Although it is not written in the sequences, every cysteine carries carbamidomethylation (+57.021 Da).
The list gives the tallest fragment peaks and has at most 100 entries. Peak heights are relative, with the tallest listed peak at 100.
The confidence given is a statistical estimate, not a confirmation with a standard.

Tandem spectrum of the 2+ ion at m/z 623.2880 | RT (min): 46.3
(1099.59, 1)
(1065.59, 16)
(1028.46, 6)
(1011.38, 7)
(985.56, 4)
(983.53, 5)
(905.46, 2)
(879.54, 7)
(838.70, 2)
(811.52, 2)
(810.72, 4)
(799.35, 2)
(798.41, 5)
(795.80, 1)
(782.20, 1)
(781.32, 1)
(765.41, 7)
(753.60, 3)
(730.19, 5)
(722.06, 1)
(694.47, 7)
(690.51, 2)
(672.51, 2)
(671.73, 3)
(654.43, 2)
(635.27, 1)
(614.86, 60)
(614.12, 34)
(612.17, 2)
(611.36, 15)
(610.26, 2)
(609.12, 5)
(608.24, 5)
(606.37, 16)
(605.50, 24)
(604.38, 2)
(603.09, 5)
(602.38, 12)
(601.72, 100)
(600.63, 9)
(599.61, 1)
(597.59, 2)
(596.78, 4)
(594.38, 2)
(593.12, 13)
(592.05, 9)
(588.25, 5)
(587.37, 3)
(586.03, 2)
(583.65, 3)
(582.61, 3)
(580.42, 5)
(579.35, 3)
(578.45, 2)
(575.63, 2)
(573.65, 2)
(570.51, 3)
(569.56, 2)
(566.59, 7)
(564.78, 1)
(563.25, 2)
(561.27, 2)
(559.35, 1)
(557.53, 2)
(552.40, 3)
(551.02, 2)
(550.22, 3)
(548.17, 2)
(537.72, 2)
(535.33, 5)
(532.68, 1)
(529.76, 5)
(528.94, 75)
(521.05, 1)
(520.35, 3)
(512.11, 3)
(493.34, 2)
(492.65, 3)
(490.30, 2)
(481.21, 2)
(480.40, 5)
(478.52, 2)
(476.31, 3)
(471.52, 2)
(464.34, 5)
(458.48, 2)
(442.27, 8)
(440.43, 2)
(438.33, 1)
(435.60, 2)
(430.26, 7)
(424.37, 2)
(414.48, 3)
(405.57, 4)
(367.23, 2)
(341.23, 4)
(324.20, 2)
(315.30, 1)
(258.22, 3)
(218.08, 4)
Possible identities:
  [Carbamyl]-HWNATYPDAK | probable
Theoretical neutral mass: 1244.5574 Da
Explained intensity: 19%
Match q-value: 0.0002
Source protein: Uncharacterized protein YusU (yusU, O32187)
Protein positions: 65-74
Measured neutral mass: 1244.561 Da
Residues the ladder does not order: P7-D8, A9-K10
Marked peaks:
- y2, 218.08
- y4, 430.26
- b3-17, 464.34
- b4-17, 535.33
- b4, 552.40
- y5, 593.12
- precursor-18^2, 614.12
- y6, 694.47
- y7, 765.41
- b6-18, 798.41
- y8, 879.54
- b8-17, 1011.38
- b8, 1028.46
- y9, 1065.59

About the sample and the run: The sample derives from Bacillus subtilis subsp. subtilis str. 168. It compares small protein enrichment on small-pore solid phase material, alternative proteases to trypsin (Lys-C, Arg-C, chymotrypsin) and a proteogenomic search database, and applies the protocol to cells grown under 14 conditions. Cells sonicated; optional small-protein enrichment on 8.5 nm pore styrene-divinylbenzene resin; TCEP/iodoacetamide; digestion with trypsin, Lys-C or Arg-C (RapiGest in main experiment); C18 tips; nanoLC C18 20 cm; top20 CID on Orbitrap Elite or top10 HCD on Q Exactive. Recorded for this sample: strain: 168 trp+; material: cells; extract: Lys-C digest; method: LTQ Orbitrap Elite, CID. Digestion protease: trypsin. How were the ions fragmented? By CID. The fragment scans are low resolution (about ±0.5 m/z).